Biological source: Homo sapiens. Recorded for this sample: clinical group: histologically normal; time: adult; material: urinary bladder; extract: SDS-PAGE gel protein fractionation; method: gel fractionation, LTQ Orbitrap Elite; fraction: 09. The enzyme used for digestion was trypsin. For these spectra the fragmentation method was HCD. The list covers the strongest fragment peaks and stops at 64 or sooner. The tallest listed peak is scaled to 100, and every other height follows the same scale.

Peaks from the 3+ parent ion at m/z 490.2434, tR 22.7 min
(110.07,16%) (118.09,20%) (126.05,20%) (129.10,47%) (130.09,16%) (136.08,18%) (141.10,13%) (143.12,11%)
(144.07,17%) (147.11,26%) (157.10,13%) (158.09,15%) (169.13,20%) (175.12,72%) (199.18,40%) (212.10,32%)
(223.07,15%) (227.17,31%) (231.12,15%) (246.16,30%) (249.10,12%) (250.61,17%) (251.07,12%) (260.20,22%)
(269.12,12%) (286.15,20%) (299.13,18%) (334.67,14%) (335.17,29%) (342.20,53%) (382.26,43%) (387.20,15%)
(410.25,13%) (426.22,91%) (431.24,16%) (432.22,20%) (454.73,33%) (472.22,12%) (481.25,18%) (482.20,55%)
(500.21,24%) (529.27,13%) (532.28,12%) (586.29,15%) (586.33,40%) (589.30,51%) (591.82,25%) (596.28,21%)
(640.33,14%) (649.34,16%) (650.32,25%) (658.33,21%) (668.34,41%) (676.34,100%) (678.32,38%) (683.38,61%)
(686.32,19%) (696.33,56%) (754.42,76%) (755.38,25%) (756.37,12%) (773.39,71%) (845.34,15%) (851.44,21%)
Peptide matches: {"[Acetyl]-EDGRPVPSGTQQR": "near certain"}
Modified residues: acetylation on the N-terminus; Precursor error: +1.2 ppm; Matched intensity: 42%; Backbone bonds with an ion: 10 of 12; Protein match: Basement membrane-specific heparan sulfate proteoglycan core protein (HSPG2, P98160)
Ion assignments: 144.07 a1; 158.09 y1-NH3; 175.12 y1; 250.61 b4++; 286.15 y2-NH3; 299.13 b5++; 387.20 y7++; 410.25 GRPV internal; 431.24 y3; 472.22 a4; 482.20 b4-H2O; 500.21 b4; 532.28 y4; 589.30 y5; 591.82 y11++; 640.33 y12-H2O++; 649.34 y12++; 658.33 y6-H2O; 668.34 a6; 676.34 y6; 678.32 b6-H2O; 696.33 b6; 755.38 y7-H2O; 756.37 y7-NH3; 773.39 y7